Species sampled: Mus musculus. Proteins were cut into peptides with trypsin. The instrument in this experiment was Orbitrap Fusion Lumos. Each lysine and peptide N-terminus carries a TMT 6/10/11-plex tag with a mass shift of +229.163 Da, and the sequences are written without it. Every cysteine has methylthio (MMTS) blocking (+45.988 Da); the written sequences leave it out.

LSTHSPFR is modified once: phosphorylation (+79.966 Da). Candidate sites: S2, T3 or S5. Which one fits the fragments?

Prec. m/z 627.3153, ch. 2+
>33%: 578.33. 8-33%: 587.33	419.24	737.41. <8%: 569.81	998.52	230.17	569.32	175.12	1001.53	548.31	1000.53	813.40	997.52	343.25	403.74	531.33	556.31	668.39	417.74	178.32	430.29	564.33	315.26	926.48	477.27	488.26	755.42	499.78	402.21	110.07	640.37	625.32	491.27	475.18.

The answer is S5, corresponding to LSTHS[Phospho]PFR. When tested against b(3) at 531.33 and b(4) at 668.39, the placement at S5 holds and the placement at T3 does not. There is a fit between b(2) at 430.29, b(3) at 531.33 and b(4) at 668.39 and S5, and none between b(2) at 430.29, b(3) at 531.33 and b(4) at 668.39 and S2.

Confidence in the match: 99%
Identified fragments:
110.07	H immonium
175.12	y(1)
230.17	tag ion
315.26	a(1)
343.25	b(1)
402.21	y(3)-NH3
417.74	b(6)-H3PO4^2
419.24	y(3)
430.29	b(2)
488.26	y(4)-H3PO4
491.27	b(7)-H3PO4^2
531.33	b(3)
578.33	precursor-H3PO4^2
625.32	y(5)-H3PO4
668.39	b(4)
737.41	b(5)-H3PO4
813.40	y(7)-H3PO4